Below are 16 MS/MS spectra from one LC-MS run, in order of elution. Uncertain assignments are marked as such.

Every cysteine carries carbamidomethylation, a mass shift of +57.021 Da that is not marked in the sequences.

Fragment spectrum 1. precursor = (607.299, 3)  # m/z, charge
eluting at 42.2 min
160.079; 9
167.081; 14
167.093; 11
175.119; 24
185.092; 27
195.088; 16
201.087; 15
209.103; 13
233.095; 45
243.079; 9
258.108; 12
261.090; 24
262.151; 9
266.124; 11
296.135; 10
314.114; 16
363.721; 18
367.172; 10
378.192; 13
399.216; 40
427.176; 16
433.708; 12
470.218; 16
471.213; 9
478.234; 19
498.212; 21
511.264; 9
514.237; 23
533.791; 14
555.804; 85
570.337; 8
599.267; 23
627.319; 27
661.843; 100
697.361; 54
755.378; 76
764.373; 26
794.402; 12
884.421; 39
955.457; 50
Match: MTGHAPDTPADRGPAVAR
Confidence in the match: very likely
Mods: none
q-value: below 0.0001
Species: Ruegeria pomeroyi
Fragment assignments: 175.12 (y(1)), 233.10 (b(2)), 266.12 (int(GHA)), 296.14 (int(TGH)), 363.72 (y(7)²⁺), 367.17 (int(TGHA)), 427.18 (b(4)), 470.22 (a(5)), 498.21 (b(5)), 555.80 (y(11)²⁺), 570.34 (y(6)), 661.84 (y(13)²⁺), 697.36 (y(14)²⁺), 794.40 (y(16)²⁺)

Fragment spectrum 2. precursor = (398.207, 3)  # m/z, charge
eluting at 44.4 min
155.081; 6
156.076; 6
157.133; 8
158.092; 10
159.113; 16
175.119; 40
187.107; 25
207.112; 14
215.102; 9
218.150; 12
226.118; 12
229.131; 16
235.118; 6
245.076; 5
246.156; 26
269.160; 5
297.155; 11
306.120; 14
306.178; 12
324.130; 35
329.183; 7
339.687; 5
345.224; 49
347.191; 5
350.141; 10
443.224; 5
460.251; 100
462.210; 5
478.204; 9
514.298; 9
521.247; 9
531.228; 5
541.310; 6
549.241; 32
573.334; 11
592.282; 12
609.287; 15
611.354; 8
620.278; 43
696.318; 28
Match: ADHPGAAIDVAR
Confidence in the match: near certain
Mods: none
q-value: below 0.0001
Species: Ruegeria pomeroyi
Fragment assignments: 155.08 (int(PG)), 158.09 (y(1)-NH3), 175.12 (y(1)), 187.11 (int(DV-CO)), 215.10 (int(DV)), 226.12 (int(PGA)), 229.13 (y(2)-NH3), 235.12 (int(HP)), 246.16 (y(2)), 297.16 (int(PGAA)), 306.12 (b(3)-H2O), 324.13 (b(3)), 345.22 (y(3)), 443.22 (y(4)-NH3), 460.25 (y(4)), 478.20 (b(5)), 521.25 (a(6)), 531.23 (b(6)-H2O), 549.24 (b(6)), 573.33 (y(5)), 592.28 (a(7)), 620.28 (b(7))

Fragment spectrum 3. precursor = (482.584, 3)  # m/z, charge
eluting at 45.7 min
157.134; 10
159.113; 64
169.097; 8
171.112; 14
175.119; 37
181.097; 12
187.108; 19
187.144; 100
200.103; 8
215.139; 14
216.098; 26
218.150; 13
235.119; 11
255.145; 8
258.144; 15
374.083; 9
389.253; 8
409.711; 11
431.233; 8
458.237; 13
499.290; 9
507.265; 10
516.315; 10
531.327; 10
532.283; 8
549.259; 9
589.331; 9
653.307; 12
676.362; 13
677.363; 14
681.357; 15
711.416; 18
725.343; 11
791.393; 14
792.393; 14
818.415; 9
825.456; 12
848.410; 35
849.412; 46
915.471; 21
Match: TLTNTPHSYGGVAK
Confidence in the match: very likely
Mods: none
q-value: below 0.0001
Species: Ruegeria pomeroyi
Fragment assignments: 159.11 (y(3)²⁺), 187.14 (a(2)), 215.14 (b(2)), 218.15 (y(2)), 409.71 (y(8)²⁺), 458.24 (y(9)²⁺), 681.36 (y(7)), 818.42 (y(8)), 915.47 (y(9))
Further peaks fit a co-eluting peptide: IGDSAELTR/2 at m/z 481.25, with 171.11 (b(2)), 175.12 (y(1)), 389.25 (y(3)), 589.33 (y(5)), 676.36 (y(6)), 791.39 (y(7)), 848.41 (y(8))

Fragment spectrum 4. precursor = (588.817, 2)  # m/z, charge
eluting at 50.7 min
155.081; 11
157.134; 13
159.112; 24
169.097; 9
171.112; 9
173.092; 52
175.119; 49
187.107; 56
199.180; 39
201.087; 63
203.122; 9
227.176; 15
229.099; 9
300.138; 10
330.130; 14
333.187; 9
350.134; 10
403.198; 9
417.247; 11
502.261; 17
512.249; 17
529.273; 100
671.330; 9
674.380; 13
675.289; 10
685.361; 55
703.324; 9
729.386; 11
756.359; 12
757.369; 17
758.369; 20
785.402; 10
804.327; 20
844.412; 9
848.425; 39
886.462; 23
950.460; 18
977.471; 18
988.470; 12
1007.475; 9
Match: IITGM(ox)VEAAGAK
Confidence in the match: toss-up
Fragment assignments: 199.18 (a(2)), 227.18 (b(2)), 417.25 (y(5)), 886.46 (y(10)-CH4SO), 950.46 (y(10))

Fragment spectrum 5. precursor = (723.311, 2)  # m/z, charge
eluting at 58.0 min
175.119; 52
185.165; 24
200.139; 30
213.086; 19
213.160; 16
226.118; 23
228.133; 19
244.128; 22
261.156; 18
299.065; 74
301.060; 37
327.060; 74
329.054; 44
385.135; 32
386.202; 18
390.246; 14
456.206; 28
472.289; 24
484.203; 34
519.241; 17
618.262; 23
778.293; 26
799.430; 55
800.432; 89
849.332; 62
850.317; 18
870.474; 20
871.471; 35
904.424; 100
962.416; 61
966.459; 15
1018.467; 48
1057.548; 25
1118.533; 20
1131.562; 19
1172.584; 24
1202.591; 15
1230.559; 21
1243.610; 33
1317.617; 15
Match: DPDGVIACPACDR
Confidence in the match: near certain
Mods: only the fixed ones
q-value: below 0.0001
Fragment assignments: 175.12 (y(1)), 213.09 (b(2)), 385.14 (b(4)), 456.21 (a(5)), 484.20 (b(5)), 618.26 (y(5)), 778.29 (y(6)), 849.33 (y(7)), 962.42 (y(8))

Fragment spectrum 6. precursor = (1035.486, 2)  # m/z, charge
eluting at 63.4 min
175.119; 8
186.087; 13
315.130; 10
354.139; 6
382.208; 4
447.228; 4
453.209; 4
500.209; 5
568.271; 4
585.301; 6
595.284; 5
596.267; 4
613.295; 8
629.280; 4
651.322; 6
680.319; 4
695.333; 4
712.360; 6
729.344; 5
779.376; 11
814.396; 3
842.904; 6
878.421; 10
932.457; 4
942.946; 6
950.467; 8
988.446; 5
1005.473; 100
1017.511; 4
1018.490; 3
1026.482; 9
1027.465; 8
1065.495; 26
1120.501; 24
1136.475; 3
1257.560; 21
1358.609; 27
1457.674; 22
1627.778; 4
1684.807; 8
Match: GQEAGGIVTHDPEQGFNSAR
Confidence in the match: near certain
Mods: none
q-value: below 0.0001
Species: Ruegeria pomeroyi
Fragment assignments: 175.12 (y(1)), 186.09 (b(2)), 315.13 (b(3)), 354.14 (int(THD)), 447.23 (y(4)), 453.21 (int(VTHD)), 500.21 (b(6)), 585.30 (a(7)), 595.28 (b(7)-H2O), 596.27 (b(7)-NH3), 613.30 (b(7)), 629.28 (y(11)²⁺), 651.32 (y(6)), 695.33 (b(8)-NH3), 712.36 (b(8)), 729.34 (y(13)²⁺), 779.38 (y(7)), 814.40 (y(15)²⁺), 842.90 (y(16)²⁺), 878.42 (y(17)²⁺), 932.46 (b(10)-H2O), 942.95 (y(18)²⁺), 950.47 (b(10)), 988.45 (y(9)-NH3), 1005.47 (y(9)), 1026.48 (precursor-H2O²⁺), 1065.50 (b(11)), 1120.50 (y(10)), 1257.56 (y(11)), 1358.61 (y(12)), 1457.67 (y(13)), 1627.78 (y(15)), 1684.81 (y(16))

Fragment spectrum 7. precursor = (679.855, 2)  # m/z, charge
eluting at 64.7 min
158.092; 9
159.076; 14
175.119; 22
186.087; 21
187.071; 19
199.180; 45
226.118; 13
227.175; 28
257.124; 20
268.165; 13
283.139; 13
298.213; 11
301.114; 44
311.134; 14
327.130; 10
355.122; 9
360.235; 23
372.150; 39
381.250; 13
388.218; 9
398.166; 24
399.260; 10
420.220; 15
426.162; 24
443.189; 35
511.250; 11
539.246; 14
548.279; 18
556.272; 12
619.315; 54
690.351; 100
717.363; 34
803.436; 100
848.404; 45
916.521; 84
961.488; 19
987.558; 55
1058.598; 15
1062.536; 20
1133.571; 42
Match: DANAALLAAQSGTR
Confidence in the match: near certain
Mods: none
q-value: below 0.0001
Species: Ruegeria pomeroyi
Fragment assignments: 158.09 (y(1)-NH3), 159.08 (a(2)), 175.12 (y(1)), 186.09 (int(AN)), 187.07 (b(2)), 257.12 (int(ANA)), 301.11 (b(3)), 355.12 (b(4)-NH3), 372.15 (b(4)), 420.22 (y(4)), 426.16 (b(5)-NH3), 443.19 (b(5)), 539.25 (b(6)-NH3), 548.28 (y(5)), 556.27 (b(6)), 619.32 (y(6)), 690.35 (y(7)), 803.44 (y(8)), 916.52 (y(9)), 987.56 (y(10)), 1058.60 (y(11))
Further peaks fit a co-eluting peptide: IIATLMGNADKGR/2 at m/z 680.37, with 227.18 (b(2)), 298.21 (b(3)), 360.24 (y(3)), 399.26 (b(4)), 717.36 (y(7)), 848.40 (y(8)), 961.49 (y(9)), 1062.54 (y(10)), 1133.57 (y(11))

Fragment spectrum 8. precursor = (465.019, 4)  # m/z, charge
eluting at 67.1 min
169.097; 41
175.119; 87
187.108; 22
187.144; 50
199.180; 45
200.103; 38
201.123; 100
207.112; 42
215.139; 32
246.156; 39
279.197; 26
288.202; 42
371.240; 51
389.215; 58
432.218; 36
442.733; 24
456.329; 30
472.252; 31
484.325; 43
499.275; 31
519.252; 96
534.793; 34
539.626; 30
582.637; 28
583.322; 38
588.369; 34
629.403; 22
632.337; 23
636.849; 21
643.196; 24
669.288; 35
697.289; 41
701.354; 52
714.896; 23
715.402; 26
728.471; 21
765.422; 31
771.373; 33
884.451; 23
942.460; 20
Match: unassigned

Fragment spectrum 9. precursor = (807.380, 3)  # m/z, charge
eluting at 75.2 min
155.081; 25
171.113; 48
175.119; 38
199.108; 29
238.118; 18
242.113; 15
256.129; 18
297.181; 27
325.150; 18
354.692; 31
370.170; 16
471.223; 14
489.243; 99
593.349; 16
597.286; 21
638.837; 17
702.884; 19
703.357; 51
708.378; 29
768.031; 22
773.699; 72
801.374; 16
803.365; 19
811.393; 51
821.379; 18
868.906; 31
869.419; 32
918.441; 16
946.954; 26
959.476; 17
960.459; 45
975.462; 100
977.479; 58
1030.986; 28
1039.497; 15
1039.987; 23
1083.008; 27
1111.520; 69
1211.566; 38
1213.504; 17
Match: TPGSQGGVDTDESLVPGDDVYRR
Confidence in the match: near certain
Mods: none
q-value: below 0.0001
Species: Ruegeria pomeroyi
Fragment assignments: 155.08 (int(PG)), 171.11 (a(2)), 175.12 (y(1)), 199.11 (b(2)), 238.12 (b(3)-H2O), 242.11 (int(PGS)), 256.13 (b(3)), 297.18 (y(4)²⁺), 325.15 (b(4)-H2O), 354.69 (y(5)²⁺), 370.17 (int(PGSQ)), 471.22 (b(5)), 489.24 (y(8)²⁺), 593.35 (y(4)), 638.84 (y(11)²⁺), 703.36 (y(12)²⁺), 708.38 (y(5)), 773.70 (y(22)³⁺), 801.37 (precursor-H2O³⁺), 811.39 (y(14)²⁺), 868.91 (y(15)²⁺), 918.44 (y(16)²⁺), 946.95 (y(17)²⁺), 959.48 (y(8)-H2O), 960.46 (y(8)-NH3), 975.46 (y(18)²⁺), 977.48 (y(8)), 1030.99 (y(19)-NH3²⁺), 1039.50 (y(19)²⁺), 1083.01 (y(20)²⁺), 1111.52 (y(21)²⁺), 1213.50 (b(13)-H2O)

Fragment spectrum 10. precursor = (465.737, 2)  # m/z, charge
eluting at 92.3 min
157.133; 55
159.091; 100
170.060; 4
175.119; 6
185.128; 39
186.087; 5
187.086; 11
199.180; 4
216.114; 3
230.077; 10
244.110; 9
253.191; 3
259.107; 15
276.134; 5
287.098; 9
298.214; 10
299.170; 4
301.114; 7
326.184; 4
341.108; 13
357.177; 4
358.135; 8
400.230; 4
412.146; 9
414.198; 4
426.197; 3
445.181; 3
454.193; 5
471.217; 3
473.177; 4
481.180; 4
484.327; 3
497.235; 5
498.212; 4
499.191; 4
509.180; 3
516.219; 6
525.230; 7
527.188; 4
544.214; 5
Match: ALIANDGWA
Confidence in the match: very likely
Mods: none
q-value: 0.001
Species: Ruegeria pomeroyi
Fragment assignments: 157.13 (a(2)), 159.09 (Imm-W), 185.13 (b(2)), 186.09 (int(AN)), 216.11 (int(GW-CO)), 230.08 (int(ND)), 244.11 (int(GW)), 276.13 (y(2)), 287.10 (int(NDG)), 298.21 (b(3)), 299.17 (int(IAN)), 301.11 (int(AND)), 358.14 (int(ANDG)), 414.20 (int(IAND)), 473.18 (int(NDGW)), 544.21 (y(5)-H2O)

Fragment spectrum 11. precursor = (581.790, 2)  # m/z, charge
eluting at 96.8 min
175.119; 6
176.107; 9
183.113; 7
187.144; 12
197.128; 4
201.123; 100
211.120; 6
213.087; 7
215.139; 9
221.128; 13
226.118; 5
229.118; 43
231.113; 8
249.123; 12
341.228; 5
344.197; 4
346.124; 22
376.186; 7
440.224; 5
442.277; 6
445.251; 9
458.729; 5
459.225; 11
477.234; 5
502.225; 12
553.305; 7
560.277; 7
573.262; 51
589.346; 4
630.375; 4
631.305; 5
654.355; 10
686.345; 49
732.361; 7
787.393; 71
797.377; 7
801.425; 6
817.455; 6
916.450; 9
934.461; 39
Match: DLFTLARPDD
Confidence in the match: near certain
Mods: none
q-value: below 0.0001
Species: Ruegeria pomeroyi
Fragment assignments: 187.14 (int(TL-CO)), 197.13 (int(TL-H2O)), 201.12 (a(2)), 213.09 (int(PD)), 215.14 (int(TL)), 221.13 (int(FT-CO)), 229.12 (b(2)), 231.11 (int(FT-H2O)), 249.12 (int(FT)), 341.23 (int(LAR)), 346.12 (y(3)), 376.19 (b(3)), 440.22 (int(ARPD)), 442.28 (int(TLAR)), 458.73 (y(8)-H2O²⁺), 459.23 (b(4)-H2O), 477.23 (b(4)), 502.23 (y(4)), 573.26 (y(5)), 686.35 (y(6)), 787.39 (y(7)), 817.46 (b(7)), 916.45 (y(8)-H2O), 934.46 (y(8))

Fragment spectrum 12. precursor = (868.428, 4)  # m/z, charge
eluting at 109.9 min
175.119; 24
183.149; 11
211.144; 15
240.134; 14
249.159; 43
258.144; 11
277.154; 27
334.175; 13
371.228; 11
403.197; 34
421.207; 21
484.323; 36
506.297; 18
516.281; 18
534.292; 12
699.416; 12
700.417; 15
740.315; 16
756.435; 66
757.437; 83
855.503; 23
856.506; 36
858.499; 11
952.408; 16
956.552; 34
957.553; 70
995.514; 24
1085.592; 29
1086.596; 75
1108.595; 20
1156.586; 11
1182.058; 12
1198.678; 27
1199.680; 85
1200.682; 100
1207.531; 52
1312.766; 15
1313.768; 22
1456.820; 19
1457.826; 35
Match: GAGLDKGEPVALPLVQSSMYHLPGTPDGSNSYGR
Confidence in the match: toss-up
Fragment assignments: 175.12 (y(1)), 952.41 (y(9)), 995.51 (b(11)), 1108.60 (b(12)), 1182.06 (y(22)²⁺), 1207.53 (y(12))

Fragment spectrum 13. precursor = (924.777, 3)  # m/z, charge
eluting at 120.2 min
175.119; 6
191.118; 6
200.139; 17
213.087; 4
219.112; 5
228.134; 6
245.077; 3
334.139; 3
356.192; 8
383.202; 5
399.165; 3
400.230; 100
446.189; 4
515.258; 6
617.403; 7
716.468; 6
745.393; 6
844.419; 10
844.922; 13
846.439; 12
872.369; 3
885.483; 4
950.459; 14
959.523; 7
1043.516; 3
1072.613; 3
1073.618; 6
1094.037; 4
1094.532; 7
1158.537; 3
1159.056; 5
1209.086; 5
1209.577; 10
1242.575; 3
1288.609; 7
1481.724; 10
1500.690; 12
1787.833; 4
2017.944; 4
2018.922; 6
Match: NLQTETSVPDWGPFGRPLFDDPGAR
Confidence in the match: very likely
Mods: none
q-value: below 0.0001
Species: Ruegeria pomeroyi
Fragment assignments: 175.12 (y(1)), 200.14 (a(2)), 213.09 (int(PD)), 228.13 (b(2)), 356.19 (b(3)), 383.20 (y(4)-NH3), 399.17 (int(PDW)), 400.23 (y(4)), 515.26 (y(5)), 844.42 (y(15)²⁺), 844.92 (y(15)²⁺ iso1), 950.46 (y(17)²⁺), 1043.52 (y(19)²⁺), 1094.04 (y(20)²⁺), 1094.53 (y(20)²⁺ iso1), 1209.09 (y(22)²⁺)
Further peaks fit a co-eluting peptide: SAEAAAAVRDANDLTNELLTSNAANLR/3 at m/z 924.47, with 745.39 (y(7)), 846.44 (y(8)), 959.52 (y(9)), 1072.61 (y(10)), 1242.58 (b(13))

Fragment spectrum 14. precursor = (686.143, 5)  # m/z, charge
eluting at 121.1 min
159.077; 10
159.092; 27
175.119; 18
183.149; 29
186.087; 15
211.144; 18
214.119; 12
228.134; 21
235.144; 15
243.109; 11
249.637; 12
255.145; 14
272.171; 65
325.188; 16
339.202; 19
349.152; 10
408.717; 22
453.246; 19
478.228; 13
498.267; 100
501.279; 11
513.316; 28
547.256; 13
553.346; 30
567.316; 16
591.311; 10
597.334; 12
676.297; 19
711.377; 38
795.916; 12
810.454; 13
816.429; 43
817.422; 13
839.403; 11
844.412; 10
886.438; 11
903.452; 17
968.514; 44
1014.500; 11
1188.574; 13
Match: ASGSMLEPIQVEAYGQMTPINQIGTVNVPEPR
Confidence in the match: very likely
Mods: none
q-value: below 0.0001
Species: Ruegeria pomeroyi
Fragment assignments: 159.08 (b(2)), 175.12 (y(1)), 183.15 (int(PI-CO)), 186.09 (int(GQ)), 211.14 (int(PI)), 214.12 (int(VN)), 228.13 (int(QV)), 243.11 (int(NQ)), 249.64 (y(4)²⁺), 255.15 (y(2)-NH3), 272.17 (y(2)), 325.19 (int(PIN)), 339.20 (int(PIQ)), 349.15 (int(YGQ)), 453.25 (int(PINQ)), 498.27 (y(4)), 547.26 (b(6)), 567.32 (int(PIQVE)), 597.33 (y(5)), 676.30 (b(7)), 711.38 (y(6)), 810.45 (y(7)), 886.44 (b(9)), 968.51 (y(9)), 1014.50 (b(10))

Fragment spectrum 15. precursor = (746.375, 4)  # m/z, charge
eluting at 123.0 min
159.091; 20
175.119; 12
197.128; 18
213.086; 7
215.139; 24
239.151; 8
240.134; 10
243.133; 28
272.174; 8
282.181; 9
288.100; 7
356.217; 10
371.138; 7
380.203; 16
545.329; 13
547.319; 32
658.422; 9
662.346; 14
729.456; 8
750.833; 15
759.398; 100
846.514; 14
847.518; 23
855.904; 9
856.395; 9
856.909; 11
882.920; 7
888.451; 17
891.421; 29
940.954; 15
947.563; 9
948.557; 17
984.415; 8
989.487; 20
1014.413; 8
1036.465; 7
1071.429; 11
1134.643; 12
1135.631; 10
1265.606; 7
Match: EMQKPMDIFDHGAPLAVLTEPDTALSR
Confidence in the match: very likely
Mods: none
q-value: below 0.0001
Species: Ruegeria pomeroyi
Fragment assignments: 175.12 (y(1)), 197.13 (int(LT-H2O)), 213.09 (int(PD)), 215.14 (int(LT)), 282.18 (int(APL)), 371.14 (b(3)-H2O), 380.20 (y(7)²⁺), 547.32 (y(5)), 662.35 (y(6)), 750.83 (b(13)²⁺), 759.40 (y(7)), 855.90 (b(15)²⁺), 891.42 (b(16)²⁺), 940.95 (b(17)²⁺), 989.49 (y(9))

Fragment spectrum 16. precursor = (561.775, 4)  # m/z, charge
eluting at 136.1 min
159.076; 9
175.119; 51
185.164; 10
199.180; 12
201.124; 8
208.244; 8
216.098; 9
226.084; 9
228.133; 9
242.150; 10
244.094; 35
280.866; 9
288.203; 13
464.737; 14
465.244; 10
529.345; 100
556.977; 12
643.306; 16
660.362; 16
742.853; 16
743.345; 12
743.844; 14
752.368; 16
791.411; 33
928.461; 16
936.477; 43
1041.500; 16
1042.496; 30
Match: NESAQLVESMLNHMSDALVR
Confidence in the match: very likely
Mods: none
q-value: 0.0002
Species: Ruegeria pomeroyi
Fragment assignments: 159.08 (int(SA)), 175.12 (y(1)), 216.10 (a(2)), 226.08 (b(2)-H2O), 228.13 (int(LN)), 242.15 (int(QL)), 244.09 (b(2)), 464.74 (y(8)²⁺), 643.31 (b(6)), 660.36 (y(6)), 742.85 (y(13)-H2O²⁺), 743.35 (y(13)-NH3²⁺), 743.84 (y(13)-NH3²⁺ iso1), 791.41 (y(7)), 928.46 (y(8)), 1042.50 (y(9))

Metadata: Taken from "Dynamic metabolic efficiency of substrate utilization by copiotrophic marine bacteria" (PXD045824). Organisms in this study: Alteromonas macleodii and Ruegeria pomeroyi DSS-3. Conditions of this sample: strain: DSS-3; material: cells; medium: acetate. Digestion protease: trypsin. MS instrument: Orbitrap Fusion.